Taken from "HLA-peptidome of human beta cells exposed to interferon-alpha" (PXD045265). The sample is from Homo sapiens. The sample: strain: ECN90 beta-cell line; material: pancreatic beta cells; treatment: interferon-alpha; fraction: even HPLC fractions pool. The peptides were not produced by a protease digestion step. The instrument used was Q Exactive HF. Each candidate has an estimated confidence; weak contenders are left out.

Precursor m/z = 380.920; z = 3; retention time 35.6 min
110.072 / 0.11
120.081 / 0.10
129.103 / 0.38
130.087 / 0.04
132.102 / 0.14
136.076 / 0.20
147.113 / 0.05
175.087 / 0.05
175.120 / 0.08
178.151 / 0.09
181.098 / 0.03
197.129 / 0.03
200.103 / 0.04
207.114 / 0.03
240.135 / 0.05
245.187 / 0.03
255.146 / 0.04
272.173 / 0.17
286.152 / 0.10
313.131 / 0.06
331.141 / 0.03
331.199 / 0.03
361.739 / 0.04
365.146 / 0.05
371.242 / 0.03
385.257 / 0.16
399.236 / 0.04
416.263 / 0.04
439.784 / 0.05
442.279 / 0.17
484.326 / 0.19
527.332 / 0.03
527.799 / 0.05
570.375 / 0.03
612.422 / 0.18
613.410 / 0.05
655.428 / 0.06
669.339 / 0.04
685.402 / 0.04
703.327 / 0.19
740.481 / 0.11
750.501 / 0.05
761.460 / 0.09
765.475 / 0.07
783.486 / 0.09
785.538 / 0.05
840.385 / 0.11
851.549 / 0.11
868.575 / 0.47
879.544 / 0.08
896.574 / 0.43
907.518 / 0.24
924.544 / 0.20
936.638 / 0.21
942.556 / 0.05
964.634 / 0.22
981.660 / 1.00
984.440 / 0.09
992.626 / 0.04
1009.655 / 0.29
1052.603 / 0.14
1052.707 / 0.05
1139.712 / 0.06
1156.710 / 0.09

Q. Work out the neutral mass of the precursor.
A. Using (m/z − 1.00728) × 3, the mass is 1139.738 Da.

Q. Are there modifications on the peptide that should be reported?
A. Negative.

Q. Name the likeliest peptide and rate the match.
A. REIKKQLLL, probability 0.99

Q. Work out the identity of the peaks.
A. 132.102 is y1+, 245.187 is y2+, 286.152 is b2+, 399.236 is b3+, 527.332 is b4+, 655.428 is b5+, 783.486 is b6+, 896.574 is b7+, 1009.655 is b8+, 765.475 is b6-H2O+, 879.544 is b7-NH3+, 439.784 is b7-H2O++, 992.626 is b8-NH3+, 371.242 is a3+, 868.575 is a7+, 981.660 is a8+

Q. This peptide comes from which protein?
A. Cell division cycle protein 23 homolog (CDC23, Q9UJX2), residues 30 to 38.